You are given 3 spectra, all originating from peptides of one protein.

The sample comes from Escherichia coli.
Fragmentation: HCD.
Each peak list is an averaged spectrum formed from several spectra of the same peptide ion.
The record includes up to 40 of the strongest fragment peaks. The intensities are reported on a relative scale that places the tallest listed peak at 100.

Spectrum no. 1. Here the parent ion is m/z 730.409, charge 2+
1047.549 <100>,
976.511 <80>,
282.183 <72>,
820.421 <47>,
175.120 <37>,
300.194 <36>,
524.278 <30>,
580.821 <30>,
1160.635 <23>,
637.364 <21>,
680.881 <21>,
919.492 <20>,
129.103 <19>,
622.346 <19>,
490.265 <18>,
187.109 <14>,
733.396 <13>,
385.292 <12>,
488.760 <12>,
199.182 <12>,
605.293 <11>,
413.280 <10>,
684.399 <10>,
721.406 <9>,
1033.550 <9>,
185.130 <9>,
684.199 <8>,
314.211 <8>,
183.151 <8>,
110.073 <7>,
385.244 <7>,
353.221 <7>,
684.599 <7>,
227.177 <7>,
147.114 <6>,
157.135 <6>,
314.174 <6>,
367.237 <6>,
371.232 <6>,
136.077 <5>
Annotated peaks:
1047.55: y10
976.51: y9
282.18: b3-H2O
820.42: y7
175.12: y1
300.19: b3
524.28: y10^2
580.82: y11^2
1160.64: y11
637.36: y12^2
680.88: y13^2
919.49: y8
490.27: y4
187.11: b2
488.76: y9^2
199.18: int. LI-CO
605.29: y5
413.28: b4
721.41: prec-H2O^2
185.13: int. IA
314.21: int. SLI
385.24: int. SLIA
227.18: int. LI
157.14: int. IA-CO
Shortlist:
- VSLIAGVSKDVTDR [very strong, 99%]

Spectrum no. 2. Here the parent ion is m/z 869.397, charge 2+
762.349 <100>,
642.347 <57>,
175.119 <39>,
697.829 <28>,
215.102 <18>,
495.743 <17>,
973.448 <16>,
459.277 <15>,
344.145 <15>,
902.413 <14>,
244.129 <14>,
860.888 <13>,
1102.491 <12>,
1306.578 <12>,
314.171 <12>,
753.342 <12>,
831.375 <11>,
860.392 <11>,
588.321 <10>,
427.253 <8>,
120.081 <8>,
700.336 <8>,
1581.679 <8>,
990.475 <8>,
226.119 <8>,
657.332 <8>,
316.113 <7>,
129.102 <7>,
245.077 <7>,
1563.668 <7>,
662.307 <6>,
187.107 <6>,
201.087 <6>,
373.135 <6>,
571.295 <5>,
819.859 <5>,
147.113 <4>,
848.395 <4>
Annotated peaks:
762.35: y13^2
175.12: y1
697.83: y12^2
215.10: b2
495.74: y8^2
973.45: y8-NH3
459.28: y3
344.15: b3
902.41: y7-NH3
860.89: prec-NH3^2
1102.49: y9-NH3
1306.58: y11-NH3
753.34: y13-H2O^2
831.38: y6-NH3
860.39: prec-H2O^2
588.32: y4
120.08: immonium F
700.34: y5-NH3
990.48: y8
316.11: int. DEA
245.08: int. DE
1563.67: b14
662.31: y11^2
187.11: a2
201.09: int. EA
373.14: int. DEAG
571.30: y4-NH3
819.86: y14^2
848.40: y6
Shortlist:
- VDEAGFEAAMEEQRR [very strong, 99%]

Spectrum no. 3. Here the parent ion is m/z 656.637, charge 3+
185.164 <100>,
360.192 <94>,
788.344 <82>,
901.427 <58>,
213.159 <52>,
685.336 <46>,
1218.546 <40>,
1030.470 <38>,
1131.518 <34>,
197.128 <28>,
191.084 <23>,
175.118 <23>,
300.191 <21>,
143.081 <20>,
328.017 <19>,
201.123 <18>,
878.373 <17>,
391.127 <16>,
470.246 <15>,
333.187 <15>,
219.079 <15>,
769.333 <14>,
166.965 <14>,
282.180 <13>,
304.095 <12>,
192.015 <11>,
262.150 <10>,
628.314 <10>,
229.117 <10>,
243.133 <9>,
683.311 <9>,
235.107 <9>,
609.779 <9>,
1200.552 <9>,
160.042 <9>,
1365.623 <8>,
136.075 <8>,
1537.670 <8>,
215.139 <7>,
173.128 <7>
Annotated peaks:
185.16: a2
788.34: y8
901.43: y9
213.16: b2
685.34: y7
1218.55: y12
1030.47: y10
1131.52: y11
191.08: int. SM-CO
175.12: y1
300.19: b3
201.12: int. LS
878.37: y17^2
391.13: int. SMGD
470.25: y4
333.19: y3
219.08: int. SM
769.33: y15^2
282.18: b3-H2O
304.10: int. MGD
262.15: y2
628.31: y6
243.13: int. EL
683.31: y13^2
235.11: int. FS
609.78: y12^2
1365.62: y13
1537.67: y15
215.14: int. EL-CO
173.13: int. LS-CO
Shortlist:
- VLSMGDFSTELCGGTHASR [very strong, 99%]

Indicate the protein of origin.
Alanine--tRNA ligase (alaS, P00957).

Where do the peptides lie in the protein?
VDEAGFEAAMEEQRR (420-434), VLSMGDFSTELCGGTHASR (655-673), VSLIAGVSKDVTDR (812-825).

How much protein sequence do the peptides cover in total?
The protein has 876 residues and they cover 48 of them (5%).